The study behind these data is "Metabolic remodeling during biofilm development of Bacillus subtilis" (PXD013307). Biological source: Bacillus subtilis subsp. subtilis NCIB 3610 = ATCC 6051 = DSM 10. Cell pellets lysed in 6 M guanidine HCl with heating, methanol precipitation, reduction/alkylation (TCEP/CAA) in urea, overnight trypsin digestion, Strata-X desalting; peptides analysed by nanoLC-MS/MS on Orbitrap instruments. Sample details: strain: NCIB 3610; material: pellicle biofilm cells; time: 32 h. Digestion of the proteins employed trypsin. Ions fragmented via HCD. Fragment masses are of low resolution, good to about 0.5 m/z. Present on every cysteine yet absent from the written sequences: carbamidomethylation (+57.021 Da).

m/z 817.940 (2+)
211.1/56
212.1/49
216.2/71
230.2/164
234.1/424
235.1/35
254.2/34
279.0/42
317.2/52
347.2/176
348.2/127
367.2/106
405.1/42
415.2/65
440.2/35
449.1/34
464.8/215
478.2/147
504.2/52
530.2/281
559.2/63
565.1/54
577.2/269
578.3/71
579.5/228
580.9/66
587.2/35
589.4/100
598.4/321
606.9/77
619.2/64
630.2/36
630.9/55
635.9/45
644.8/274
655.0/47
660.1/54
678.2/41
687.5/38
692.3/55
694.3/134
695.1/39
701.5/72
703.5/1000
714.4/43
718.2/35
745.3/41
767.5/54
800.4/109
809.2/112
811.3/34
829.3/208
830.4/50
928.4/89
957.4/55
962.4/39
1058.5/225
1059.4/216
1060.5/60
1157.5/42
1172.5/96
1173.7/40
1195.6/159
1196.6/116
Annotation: 234.1 (y2 +SK) | 347.2 (y3 +I) | 478.2 (y4 +M) | 692.3 (y6 +DV) | 829.3 (y7 +H) | 415.2 (y7(2+)) | 957.4 (y8 +Q) | 1195.6 (y10 +HT) | 598.4 (y10(2+)) | 703.5 (y12(2+) +PI) | 767.5 (y13(2+) +K) | 230.2 (b2 +TK) | 440.2 (b4 +PI) | 1157.5 (b10) | 579.5 (b10(2+)) | 644.8 (b11(2+) +M) | 811.3 (y7-H2O) | 589.4 (y10-H2O(2+)) | 694.3 (y12-H2O(2+)) | 530.2 (y9(2+) or b9(2+)) | 577.2 (y5 or b5) | 1058.5 (y9 or b9) | 830.4 (y7+i) | 1196.6 (y10+i)
Ranking: {"TKPIHTQHDVMISK": "99%"}
Elemental formula: C71H119N21O21S
Backbone bonds with an ion: 9 of 13
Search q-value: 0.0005
From protein: Gamma-D-glutamyl-L-lysine dipeptidyl-peptidase (ykfC, O35010)
Position in protein: 102-115
Species: Bacillus subtilis
Precursor neutral mass: 1633.865 Da
Residues the ladder does not order: P3-I4, H5-T6, D9-V10, S13-K14